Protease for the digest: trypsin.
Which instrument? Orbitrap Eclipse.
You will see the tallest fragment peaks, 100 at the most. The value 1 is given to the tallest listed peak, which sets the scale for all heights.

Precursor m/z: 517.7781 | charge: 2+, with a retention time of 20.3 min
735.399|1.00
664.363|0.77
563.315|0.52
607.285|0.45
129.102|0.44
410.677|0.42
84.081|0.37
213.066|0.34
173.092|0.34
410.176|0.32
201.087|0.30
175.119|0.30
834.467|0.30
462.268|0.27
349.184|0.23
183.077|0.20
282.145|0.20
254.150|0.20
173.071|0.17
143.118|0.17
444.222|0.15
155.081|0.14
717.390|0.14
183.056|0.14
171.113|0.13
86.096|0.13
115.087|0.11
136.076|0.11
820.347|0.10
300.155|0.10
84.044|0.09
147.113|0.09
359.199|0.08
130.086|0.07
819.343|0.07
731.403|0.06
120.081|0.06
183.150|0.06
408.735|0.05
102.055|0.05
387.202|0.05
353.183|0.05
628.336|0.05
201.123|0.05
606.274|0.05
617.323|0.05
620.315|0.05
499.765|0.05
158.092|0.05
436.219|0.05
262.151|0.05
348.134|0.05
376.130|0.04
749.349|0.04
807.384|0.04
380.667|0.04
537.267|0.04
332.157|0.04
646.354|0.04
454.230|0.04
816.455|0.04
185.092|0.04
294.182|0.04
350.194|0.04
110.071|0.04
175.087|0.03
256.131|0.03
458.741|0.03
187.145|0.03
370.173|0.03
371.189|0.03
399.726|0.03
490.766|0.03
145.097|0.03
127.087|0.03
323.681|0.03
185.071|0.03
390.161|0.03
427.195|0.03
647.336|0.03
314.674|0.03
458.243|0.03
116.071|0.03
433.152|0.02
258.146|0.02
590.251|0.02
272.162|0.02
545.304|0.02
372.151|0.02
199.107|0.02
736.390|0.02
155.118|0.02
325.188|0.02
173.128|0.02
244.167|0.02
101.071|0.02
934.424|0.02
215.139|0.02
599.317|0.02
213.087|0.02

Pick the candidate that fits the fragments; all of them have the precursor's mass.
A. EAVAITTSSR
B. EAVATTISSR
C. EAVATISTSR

B
For the b and y ions, the match counts are 9 for A, 11 for B and 9 for C.

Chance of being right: 0.99
Peaks accounted for: 175.119 -> y(1) | 262.151 -> y(2) | 349.184 -> y(3) | 462.268 -> y(4) | 563.315 -> y(5) | 664.363 -> y(6) | 735.399 -> y(7) | 834.467 -> y(8) | 201.087 -> b(2) | 300.155 -> b(3) | 371.189 -> b(4) | 158.092 -> y(1)-NH3 | 332.157 -> y(3)-NH3 | 545.304 -> y(5)-H2O | 646.354 -> y(6)-H2O | 647.336 -> y(6)-NH3 | 323.681 -> y(6)-H2O++ | 717.390 -> y(7)-H2O | 359.199 -> y(7)-H2O++ | 816.455 -> y(8)-H2O | 408.735 -> y(8)-H2O++ | 183.077 -> b(2)-H2O | 282.145 -> b(3)-H2O | 353.183 -> b(4)-H2O | 454.230 -> b(5)-H2O | 102.055 -> a(1) | 173.092 -> a(2) | 272.162 -> a(3) | 143.118 -> AV-CO internal | 171.113 -> AV internal | 173.128 -> IS-CO internal | 187.145 -> TI-CO internal | 201.123 -> IS internal | 215.139 -> TI internal | 84.044 -> imm E-H2O | 86.096 -> imm L/I